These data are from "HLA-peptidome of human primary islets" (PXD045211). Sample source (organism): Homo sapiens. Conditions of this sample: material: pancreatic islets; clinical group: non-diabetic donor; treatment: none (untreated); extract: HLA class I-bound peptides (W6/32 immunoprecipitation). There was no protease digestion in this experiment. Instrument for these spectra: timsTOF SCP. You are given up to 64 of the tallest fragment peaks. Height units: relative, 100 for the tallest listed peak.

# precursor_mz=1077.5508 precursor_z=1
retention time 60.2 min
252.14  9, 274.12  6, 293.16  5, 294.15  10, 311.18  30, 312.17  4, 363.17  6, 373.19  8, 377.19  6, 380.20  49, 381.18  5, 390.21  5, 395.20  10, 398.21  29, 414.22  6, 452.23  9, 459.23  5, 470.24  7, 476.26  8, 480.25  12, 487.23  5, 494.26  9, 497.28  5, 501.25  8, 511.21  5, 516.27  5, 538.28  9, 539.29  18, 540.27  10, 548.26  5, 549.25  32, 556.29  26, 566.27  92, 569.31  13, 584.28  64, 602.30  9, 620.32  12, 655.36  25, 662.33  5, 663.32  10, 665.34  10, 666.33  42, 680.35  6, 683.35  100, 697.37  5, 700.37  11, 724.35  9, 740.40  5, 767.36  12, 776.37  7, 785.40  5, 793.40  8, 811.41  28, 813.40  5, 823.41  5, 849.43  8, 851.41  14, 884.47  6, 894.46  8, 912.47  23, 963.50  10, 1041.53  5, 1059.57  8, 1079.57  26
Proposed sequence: NPVSWVQTF
Probability correct: 99%
Also possible: nothing close
Formula: C51H72N12O14 | Calculated mass: 1076.5291 Da | Error: +13.4 ppm | Explained intensity: 71% | Protein: Protein diaphanous homolog 1 (DIAPH1, O60610) | Position in protein: 175-183 | Precursor neutral mass: 1076.544 Da
Fragment ions:
252.14  9 (none), 274.12  6 (int(SW)), 293.16  5 (none), 294.15  10 (none), 311.18  30 (b3), 312.17  4 (none), 363.17  6 (none), 373.19  8 (int(VSW)), 377.19  6 (none), 380.20  49 (b4-18), 381.18  5 (b4-17), 390.21  5 (none), 395.20  10 (y3), 398.21  29 (b4), 414.22  6 (int(WVQ)), 452.23  9 (none), 459.23  5 (none), 470.24  7 (int(PVSW)), 476.26  8 (y4-18), 480.25  12 (none), 487.23  5 (none), 494.26  9 (y4), 497.28  5 (none), 501.25  8 (int(SWVQ)), 511.21  5 (none), 516.27  5 (none), 538.28  9 (none), 539.29  18 (none), 540.27  10 (none), 548.26  5 (none), 549.25  32 (none), 556.29  26 (a5), 566.27  92 (b5-18), 569.31  13 (int(PVSWV)), 584.28  64 (b5), 602.30  9 (none), 620.32  12 (none), 655.36  25 (a6), 662.33  5 (y5-18), 663.32  10 (y5-17), 665.34  10 (b6-18), 666.33  42 (b6-17), 680.35  6 (y5), 683.35  100 (b6), 697.37  5 (int(PVSWVQ)), 700.37  11 (none), 724.35  9 (none), 740.40  5 (none), 767.36  12 (y6), 776.37  7 (none), 785.40  5 (none), 793.40  8 (b7-18), 811.41  28 (b7), 813.40  5 (none), 823.41  5 (none), 849.43  8 (y7-17), 851.41  14 (none), 884.47  6 (a8), 894.46  8 (b8-18), 912.47  23 (b8), 963.50  10 (y8), 1041.53  5 (none), 1059.57  8 (none), 1079.57  26 (none)